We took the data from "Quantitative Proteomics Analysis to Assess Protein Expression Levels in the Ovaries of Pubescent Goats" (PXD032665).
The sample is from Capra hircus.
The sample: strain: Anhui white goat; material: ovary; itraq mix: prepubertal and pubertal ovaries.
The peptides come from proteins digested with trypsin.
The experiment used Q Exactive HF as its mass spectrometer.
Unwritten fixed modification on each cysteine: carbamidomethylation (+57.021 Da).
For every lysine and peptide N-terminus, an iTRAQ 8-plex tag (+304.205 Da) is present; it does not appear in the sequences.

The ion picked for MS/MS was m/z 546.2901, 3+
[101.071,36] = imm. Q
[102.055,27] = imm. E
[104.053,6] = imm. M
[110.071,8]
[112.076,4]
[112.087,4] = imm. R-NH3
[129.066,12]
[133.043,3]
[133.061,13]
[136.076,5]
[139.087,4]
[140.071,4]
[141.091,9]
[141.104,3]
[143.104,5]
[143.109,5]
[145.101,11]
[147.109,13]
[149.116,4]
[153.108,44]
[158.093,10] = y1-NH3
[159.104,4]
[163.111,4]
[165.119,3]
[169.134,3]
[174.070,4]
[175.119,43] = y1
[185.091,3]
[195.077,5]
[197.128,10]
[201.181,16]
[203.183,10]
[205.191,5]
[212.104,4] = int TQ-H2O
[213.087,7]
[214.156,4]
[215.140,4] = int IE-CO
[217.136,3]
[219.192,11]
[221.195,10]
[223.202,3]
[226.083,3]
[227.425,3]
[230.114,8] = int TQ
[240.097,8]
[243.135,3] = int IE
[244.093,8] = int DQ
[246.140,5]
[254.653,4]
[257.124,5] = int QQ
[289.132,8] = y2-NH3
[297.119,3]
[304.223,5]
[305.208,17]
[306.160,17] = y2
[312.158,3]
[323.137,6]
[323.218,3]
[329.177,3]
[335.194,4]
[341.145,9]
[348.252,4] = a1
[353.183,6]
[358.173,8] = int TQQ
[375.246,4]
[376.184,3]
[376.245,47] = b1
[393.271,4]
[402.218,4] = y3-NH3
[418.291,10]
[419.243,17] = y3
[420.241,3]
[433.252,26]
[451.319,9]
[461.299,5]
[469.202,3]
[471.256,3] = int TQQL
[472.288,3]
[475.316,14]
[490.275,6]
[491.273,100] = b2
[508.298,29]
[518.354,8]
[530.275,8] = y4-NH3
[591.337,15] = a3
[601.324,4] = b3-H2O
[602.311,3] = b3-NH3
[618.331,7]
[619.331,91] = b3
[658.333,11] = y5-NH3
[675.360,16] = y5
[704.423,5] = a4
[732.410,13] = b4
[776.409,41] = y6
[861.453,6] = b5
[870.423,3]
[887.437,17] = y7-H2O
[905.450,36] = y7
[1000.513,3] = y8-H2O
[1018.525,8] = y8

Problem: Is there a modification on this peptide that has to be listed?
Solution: Nope.

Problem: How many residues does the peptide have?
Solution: Residue count: 11.

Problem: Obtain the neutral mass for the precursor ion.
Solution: Using (m/z − 1.00728) × 3, the mass is 1635.848 Da.

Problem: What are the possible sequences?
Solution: ADQIETQQLMR [99%]

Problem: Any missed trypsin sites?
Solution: No, none.

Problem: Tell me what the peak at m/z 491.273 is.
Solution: At m/z 491.273: b2, corresponding to the first 2 residues (AD), charge 1+.